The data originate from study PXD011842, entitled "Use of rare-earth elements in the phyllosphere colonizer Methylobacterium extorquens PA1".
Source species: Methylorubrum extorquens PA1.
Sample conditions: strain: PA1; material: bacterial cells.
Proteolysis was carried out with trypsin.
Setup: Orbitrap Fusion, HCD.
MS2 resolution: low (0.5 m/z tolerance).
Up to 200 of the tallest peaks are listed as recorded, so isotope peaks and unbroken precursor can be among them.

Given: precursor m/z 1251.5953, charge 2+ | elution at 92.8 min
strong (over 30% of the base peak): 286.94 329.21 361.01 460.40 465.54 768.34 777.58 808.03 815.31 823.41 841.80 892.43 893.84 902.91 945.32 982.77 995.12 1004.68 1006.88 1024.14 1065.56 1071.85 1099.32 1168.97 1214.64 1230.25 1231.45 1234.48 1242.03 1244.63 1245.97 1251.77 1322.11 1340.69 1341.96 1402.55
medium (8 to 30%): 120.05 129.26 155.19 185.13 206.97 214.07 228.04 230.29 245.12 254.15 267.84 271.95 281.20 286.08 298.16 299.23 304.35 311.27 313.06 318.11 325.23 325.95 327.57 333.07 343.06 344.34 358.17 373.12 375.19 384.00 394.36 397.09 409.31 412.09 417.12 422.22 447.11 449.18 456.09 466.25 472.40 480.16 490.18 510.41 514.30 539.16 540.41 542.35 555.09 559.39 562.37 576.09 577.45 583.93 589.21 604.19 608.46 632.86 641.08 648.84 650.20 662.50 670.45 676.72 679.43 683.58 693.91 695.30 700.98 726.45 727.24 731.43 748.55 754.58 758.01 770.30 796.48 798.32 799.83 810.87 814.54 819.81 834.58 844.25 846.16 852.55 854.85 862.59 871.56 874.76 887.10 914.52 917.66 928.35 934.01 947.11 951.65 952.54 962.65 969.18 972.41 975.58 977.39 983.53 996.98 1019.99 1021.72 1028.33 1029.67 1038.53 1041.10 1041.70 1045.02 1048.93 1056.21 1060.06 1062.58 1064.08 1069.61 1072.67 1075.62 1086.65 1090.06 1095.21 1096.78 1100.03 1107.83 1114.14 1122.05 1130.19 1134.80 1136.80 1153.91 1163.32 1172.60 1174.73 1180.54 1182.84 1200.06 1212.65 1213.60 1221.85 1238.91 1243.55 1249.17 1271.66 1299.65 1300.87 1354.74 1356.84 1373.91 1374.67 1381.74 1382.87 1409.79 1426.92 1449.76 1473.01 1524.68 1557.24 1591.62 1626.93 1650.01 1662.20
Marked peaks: none
Proposed peptide: unassigned